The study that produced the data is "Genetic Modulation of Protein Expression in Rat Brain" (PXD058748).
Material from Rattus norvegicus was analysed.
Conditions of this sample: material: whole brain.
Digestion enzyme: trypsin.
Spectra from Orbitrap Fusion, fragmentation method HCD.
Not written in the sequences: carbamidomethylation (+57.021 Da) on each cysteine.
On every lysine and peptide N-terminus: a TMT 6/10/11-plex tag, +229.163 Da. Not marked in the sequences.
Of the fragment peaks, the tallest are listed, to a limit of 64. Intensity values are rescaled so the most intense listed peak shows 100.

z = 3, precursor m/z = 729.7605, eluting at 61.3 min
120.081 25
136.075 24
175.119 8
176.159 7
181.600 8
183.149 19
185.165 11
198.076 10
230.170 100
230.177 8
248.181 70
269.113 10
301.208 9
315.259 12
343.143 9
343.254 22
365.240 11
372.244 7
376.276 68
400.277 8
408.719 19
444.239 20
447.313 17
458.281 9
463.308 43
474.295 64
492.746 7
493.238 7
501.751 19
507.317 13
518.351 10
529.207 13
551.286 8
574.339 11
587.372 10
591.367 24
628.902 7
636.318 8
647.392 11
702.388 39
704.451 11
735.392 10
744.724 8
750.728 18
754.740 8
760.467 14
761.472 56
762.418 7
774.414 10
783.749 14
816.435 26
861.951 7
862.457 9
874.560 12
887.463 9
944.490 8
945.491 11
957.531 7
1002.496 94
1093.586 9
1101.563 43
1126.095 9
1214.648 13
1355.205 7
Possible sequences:
1) IMPMNADVIVLGLQSK, probability 0.99
Chemical formula: C92[13C]8H173N21[15N]2O26S2; Theoretical neutral mass: 2186.2573 Da; Bond coverage: 14 of 15
What each peak is: intact tag = 230.17, b7 = 1002.50, y1 = 376.28, b2 = 474.30, y5 = 761.47, y2 = 463.31, b8 = 1101.56, b4 = 702.39, b5 = 816.44, y3 = 591.37, b1 = 343.25, b9 = 1214.65, PMNAD internal = 529.21, y6 = 874.56, a1 = 315.26, y4 = 704.45, y3-NH3 = 574.34, b6 = 887.46, PMN internal = 343.14